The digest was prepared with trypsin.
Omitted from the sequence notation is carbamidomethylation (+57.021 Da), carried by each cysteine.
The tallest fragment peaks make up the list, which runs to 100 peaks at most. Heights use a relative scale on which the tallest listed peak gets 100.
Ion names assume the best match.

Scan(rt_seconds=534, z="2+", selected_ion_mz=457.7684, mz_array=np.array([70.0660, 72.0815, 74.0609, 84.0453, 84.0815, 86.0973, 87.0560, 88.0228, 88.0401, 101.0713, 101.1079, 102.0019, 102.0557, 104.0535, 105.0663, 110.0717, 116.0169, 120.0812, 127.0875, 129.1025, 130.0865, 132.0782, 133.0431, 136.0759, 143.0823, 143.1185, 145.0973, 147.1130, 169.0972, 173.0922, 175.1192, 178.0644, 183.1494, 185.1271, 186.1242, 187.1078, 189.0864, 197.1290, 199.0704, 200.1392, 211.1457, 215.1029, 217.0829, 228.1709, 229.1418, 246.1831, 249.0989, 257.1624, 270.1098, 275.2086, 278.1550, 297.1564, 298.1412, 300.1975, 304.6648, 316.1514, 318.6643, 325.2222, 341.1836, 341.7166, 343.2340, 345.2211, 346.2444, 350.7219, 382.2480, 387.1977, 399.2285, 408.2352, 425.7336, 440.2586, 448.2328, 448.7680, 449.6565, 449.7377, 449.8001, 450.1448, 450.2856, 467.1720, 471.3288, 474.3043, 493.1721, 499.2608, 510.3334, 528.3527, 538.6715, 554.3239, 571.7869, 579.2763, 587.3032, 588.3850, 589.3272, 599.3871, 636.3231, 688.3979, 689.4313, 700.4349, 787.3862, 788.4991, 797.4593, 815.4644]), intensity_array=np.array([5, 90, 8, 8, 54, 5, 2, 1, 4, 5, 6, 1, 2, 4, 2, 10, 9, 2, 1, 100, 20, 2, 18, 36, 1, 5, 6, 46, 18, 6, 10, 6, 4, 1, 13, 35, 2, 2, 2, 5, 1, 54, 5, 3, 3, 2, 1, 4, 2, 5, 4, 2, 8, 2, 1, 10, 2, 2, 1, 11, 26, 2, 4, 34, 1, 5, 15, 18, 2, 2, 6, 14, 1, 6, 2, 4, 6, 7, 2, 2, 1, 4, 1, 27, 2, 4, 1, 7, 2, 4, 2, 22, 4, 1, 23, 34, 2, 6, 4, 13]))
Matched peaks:
70.07,immonium P
72.08,immonium V
74.06,immonium T
84.08,immonium K-NH3
88.04,immonium D
101.11,immonium K
129.10,y1-H2O
130.09,y1-NH3
145.10,int. TA-CO
147.11,y1
173.09,int. TA
186.12,int. GK
187.11,a2
189.09,int. DT-CO
197.13,int. PV
199.07,int. DT-H2O
215.10,b2
217.08,int. DT
228.17,y2-H2O
246.18,y2
257.16,int. AGK
298.14,b3-H2O
300.20,y6++
316.15,b3
325.22,y3-H2O
341.72,y7-H2O++
343.23,y3
350.72,y7++
382.25,int. GKPV
399.23,y8-H2O++
408.24,y8++
448.77,precursor-H2O++
471.33,y4
528.35,y5
599.39,y6
700.43,y7
797.46,y8-H2O
815.46,y8
Proposed peptide: VDTAGKPVK, probability 0.99
Mods: none
Chemical formula: C40H71N11O13
Explained intensity: 70%
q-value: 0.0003